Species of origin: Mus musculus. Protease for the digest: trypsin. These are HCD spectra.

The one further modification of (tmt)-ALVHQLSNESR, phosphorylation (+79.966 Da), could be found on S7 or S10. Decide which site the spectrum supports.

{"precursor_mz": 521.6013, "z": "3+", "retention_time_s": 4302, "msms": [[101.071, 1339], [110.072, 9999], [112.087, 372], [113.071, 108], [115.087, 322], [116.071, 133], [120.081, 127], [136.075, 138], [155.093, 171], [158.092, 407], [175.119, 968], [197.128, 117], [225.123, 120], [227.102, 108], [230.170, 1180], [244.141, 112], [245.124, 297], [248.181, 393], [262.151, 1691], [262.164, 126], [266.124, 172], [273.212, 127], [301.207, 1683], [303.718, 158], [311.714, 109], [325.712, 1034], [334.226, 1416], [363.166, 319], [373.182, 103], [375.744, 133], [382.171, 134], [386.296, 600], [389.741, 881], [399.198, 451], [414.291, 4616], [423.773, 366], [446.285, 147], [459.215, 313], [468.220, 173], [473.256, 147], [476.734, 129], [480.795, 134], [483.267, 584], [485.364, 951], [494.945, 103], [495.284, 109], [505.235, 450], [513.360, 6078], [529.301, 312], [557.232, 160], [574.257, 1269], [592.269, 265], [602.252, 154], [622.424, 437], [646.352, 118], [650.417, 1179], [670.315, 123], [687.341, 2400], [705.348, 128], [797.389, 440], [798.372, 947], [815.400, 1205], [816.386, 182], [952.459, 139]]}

Ion evidence (y2 at 262.151 and y4 at 505.235) fits S7, not S10. S7 carries the modification: (tmt)-ALVHQLS(ph)NESR.

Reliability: 99%
Assigned peaks: 175.12 -> y1; 262.15 -> y2; 505.24 -> y4; 301.21 -> b1; 414.29 -> b2; 513.36 -> b3; 650.42 -> b4; 325.71 -> b4 2+; 389.74 -> b5 2+; 446.29 -> b6 2+; 158.09 -> y1-NH3; 244.14 -> y2-H2O; 245.12 -> y2-NH3; 373.18 -> y3-H2O; 574.26 -> y5-H3PO4; 687.34 -> y6-H3PO4; 815.40 -> y7-H3PO4; 952.46 -> y8-H3PO4; 476.73 -> y8-H3PO4 2+; 480.80 -> b7-H3PO4 2+; 273.21 -> a1; 386.30 -> a2; 485.36 -> a3; 622.42 -> a4; 266.12 -> int. HQ; 101.07 -> imm(Q); 110.07 -> imm(H); 112.09 -> imm(R-NH3); 230.17 -> whole tag